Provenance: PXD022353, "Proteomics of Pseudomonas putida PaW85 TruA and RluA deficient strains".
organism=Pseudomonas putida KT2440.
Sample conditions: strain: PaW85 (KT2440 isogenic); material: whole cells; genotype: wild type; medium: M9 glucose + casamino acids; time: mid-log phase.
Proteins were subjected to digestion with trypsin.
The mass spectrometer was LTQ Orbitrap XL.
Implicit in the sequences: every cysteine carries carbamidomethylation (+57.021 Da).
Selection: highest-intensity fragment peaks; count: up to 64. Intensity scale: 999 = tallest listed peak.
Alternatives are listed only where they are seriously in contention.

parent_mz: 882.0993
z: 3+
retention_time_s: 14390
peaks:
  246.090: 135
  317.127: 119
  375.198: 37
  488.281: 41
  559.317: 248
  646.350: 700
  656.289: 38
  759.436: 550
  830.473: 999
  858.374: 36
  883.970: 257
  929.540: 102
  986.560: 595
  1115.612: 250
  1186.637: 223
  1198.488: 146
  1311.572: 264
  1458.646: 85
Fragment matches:
m/z 246.090: b2
m/z 317.127: b3
m/z 375.198: y3
m/z 488.281: y4
m/z 559.317: y5
m/z 646.350: y6
m/z 656.289: b11(2+)
m/z 759.436: y7
m/z 830.473: y8
m/z 858.374: b15(2+)
m/z 929.540: y9
m/z 986.560: y10
m/z 1115.612: y11
m/z 1186.637: y12
m/z 1198.488: b10
m/z 1311.572: b11
m/z 1458.646: b12
Best match: MNAFNYRDGELFAEGVALSAIAER (0.99)
Modifications: none | Mass error: +0.4 ppm | Matched intensity: 95% | Bonds covered: 14 of 23 | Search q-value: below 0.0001 | Species: Pseudomonas putida | Neutral mass: 2643.276 Da